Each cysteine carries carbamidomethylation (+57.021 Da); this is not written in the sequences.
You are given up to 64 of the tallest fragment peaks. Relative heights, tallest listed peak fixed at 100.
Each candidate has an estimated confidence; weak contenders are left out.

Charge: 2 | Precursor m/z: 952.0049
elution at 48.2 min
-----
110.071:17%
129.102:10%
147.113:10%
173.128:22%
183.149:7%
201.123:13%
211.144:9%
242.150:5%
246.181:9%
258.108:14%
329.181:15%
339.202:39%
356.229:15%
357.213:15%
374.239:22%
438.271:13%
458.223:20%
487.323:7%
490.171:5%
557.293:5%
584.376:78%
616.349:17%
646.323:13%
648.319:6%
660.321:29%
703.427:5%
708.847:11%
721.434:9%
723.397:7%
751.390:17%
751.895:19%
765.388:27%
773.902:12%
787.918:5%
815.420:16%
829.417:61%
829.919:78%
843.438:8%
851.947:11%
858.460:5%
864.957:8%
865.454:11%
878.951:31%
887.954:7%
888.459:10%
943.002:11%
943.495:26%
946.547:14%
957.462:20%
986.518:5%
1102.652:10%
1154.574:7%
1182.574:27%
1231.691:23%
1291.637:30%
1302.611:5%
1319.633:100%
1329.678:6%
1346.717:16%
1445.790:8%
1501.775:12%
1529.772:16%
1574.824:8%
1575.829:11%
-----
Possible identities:
1. SLQEVDERPQHPLQVK (confidence 99%)
Mods: none
Elemental formula: C82H135N25O27
Calculated mass: 1901.9959 Da
Precursor error: -0.4 ppm
Matched intensity: 88%
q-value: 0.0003
Protein match: Phosphatidylethanolamine-binding protein 1 (PEBP1, P13696)
Protein's organism: Bos taurus
Observed mass: 1901.995 Da
Peptide ends: one end was not made by the enzyme
Stretches of unproven order: S1-L2, P9-Q10
Assigned peaks:
m/z 147.113: y1
m/z 246.181: y2
m/z 374.239: y3
m/z 487.323: y4
m/z 584.376: y5
m/z 721.434: y6
m/z 946.547: y8
m/z 1102.652: y9
m/z 1231.691: y10
m/z 616.349: y10++
m/z 1346.717: y11
m/z 1445.790: y12
m/z 723.397: y12++
m/z 1574.824: y13
m/z 787.918: y13++
m/z 851.947: y14++
m/z 201.123: b2
m/z 329.181: b3
m/z 458.223: b4
m/z 557.293: b5
m/z 957.462: b8
m/z 1182.574: b10
m/z 1319.633: b11
m/z 660.321: b11++
m/z 708.847: b12++
m/z 1529.772: b13
m/z 765.388: b13++
m/z 829.417: b14++
m/z 878.951: b15++
m/z 129.102: y1-H2O
m/z 356.229: y3-H2O
m/z 357.213: y3-NH3
m/z 1329.678: y11-NH3
m/z 843.438: y14-NH3++
m/z 1302.611: b11-NH3
m/z 173.128: a2
m/z 1154.574: a10
m/z 1291.637: a11
m/z 1501.775: a13
m/z 943.002: p-H2O++
m/z 943.495: p-NH3++
m/z 183.149: int. PL-CO
m/z 211.144: int. PL
m/z 242.150: int. LQ
m/z 258.108: int. QE
m/z 339.202: int. PLQ
m/z 438.271: int. PLQV
m/z 110.071: imm. H
m/z 829.919: b14++ iso1
m/z 1575.829: y13 iso1

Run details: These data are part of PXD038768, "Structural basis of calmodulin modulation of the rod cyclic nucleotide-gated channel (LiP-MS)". Sample species: Bos taurus. Conditions of this sample: material: rod outer segment membranes. Digestion of the proteins employed trypsin. For these measurements the instrument was Orbitrap Exploris 480 and fragmentation was done by HCD.